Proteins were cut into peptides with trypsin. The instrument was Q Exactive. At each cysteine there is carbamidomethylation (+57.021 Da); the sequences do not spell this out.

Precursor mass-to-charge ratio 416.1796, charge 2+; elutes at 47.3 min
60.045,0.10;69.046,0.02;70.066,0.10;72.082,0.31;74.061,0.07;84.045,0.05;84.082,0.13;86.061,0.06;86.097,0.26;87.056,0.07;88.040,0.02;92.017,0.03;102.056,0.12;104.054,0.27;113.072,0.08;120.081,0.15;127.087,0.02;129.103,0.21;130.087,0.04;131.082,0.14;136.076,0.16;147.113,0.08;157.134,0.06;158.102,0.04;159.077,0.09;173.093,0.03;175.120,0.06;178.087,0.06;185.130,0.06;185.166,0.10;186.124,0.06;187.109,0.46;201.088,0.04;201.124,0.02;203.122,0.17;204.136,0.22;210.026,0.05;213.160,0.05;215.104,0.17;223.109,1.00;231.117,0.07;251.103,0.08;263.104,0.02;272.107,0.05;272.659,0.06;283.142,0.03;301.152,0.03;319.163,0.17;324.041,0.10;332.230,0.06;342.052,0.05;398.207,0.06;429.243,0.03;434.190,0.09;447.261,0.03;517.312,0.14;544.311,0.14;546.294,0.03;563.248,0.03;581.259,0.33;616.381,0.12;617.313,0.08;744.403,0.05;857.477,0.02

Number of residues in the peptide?
The peptide is 7 residues long.

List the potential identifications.
SYFDDGK
Est. probability: 99%

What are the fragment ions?
60.045 a1 | 84.082 immonium K-NH3 | 88.040 immonium D | 120.081 immonium F | 129.103 y1-H2O | 130.087 y1-NH3 | 136.076 immonium Y | 147.113 y1 | 186.124 y2-H2O | 187.109 y2-NH3 | 204.136 y2 | 223.109 a2 | 251.103 b2 | 263.104 internal FD | 301.152 y3-H2O | 319.163 y3 | 434.190 y4 | 563.248 y5-H2O | 581.259 y5
Probable co-eluting peptide: GTMVLAEPDGKK, 3+, precursor 415.89. Ions: 159.077 b2 | 332.230 y3 | 447.261 y4 | 544.311 y5 | 857.477 y8